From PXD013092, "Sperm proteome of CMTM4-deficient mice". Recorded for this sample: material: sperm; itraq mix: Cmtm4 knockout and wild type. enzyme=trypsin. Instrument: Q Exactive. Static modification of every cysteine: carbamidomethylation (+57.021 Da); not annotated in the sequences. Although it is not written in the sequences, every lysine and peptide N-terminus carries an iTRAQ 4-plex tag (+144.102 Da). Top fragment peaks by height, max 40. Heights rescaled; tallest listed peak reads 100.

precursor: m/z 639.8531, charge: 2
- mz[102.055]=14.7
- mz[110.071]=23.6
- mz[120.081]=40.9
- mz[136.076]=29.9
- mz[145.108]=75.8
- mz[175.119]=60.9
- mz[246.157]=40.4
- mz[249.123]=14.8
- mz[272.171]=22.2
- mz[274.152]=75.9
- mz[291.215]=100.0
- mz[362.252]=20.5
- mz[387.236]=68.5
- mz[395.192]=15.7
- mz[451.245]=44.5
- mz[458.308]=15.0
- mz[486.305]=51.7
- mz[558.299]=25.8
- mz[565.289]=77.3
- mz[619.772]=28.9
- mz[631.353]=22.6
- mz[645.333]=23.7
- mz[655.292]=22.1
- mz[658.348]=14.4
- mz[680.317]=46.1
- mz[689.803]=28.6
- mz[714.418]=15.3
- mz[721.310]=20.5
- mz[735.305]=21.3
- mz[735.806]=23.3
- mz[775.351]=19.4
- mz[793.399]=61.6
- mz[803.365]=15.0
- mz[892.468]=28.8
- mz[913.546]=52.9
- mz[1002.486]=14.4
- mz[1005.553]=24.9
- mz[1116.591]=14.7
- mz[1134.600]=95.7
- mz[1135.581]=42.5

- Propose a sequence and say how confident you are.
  {"ELVLDNCK": "99%"}

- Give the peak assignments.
  102.055 Imm-E; 145.108 cleaved tag; 246.157 a1; 274.152 b1; 291.215 y1; 387.236 b2; 451.245 y2; 458.308 a3; 486.305 b3; 565.289 y3; 680.317 y4; 714.418 b5; 793.399 y5; 892.468 y6; 1005.553 y7

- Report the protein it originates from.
  Acidic leucine-rich nuclear phosphoprotein 32 family member A (Anp32a, O35381), residues 21 to 28; the same sequence is also encoded elsewhere (other genes: 1).

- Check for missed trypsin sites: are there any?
  None.

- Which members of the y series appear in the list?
  y1, y2, y3, y4, y5, y6 and y7.